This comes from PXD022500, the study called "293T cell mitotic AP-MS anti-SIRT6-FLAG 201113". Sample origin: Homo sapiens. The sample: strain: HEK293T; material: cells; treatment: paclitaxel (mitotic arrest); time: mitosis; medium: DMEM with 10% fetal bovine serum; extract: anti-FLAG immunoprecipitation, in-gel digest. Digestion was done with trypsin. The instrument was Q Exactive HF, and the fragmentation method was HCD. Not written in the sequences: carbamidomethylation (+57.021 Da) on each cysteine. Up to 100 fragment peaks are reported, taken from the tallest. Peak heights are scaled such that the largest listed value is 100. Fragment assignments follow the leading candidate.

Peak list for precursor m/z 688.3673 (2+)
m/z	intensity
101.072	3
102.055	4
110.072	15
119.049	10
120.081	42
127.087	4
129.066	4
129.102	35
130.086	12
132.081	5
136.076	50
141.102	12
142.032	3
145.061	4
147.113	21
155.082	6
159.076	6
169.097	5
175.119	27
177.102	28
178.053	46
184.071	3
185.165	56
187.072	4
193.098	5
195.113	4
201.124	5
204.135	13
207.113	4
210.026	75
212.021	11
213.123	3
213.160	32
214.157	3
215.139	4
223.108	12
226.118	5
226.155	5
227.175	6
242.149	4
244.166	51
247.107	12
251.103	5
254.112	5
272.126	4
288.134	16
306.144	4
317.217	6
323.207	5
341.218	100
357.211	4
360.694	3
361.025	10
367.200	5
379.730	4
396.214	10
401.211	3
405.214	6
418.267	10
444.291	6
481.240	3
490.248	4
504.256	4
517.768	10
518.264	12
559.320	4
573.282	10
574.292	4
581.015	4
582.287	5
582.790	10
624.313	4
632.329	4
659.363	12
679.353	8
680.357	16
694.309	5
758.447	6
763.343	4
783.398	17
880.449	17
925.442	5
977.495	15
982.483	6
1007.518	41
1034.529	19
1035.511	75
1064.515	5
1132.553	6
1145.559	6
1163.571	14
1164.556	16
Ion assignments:
147.113,y(1) +K
244.166,y(2) +P
341.218,y(3) +P
783.398,y(7)
880.449,y(8) +P
1034.529,y(10) +GP
517.768,y(10)^2
1163.571,y(11) +E
582.287,y(11)^2
213.160,b(2) +LV
1035.511,b(10)
129.102,y(1)-H2O
130.086,y(1)-NH3
226.155,y(2)-H2O
323.207,y(3)-H2O
1145.559,y(11)-H2O
573.282,y(11)-H2O^2
185.165,a(2)
1007.518,a(10)
679.353,p-H2O^2
102.055,immonium E
Matches:
  LVEGPPPPPEPPK + a sodium ion in place of a proton (+21.982 Da) (site open) (highly likely)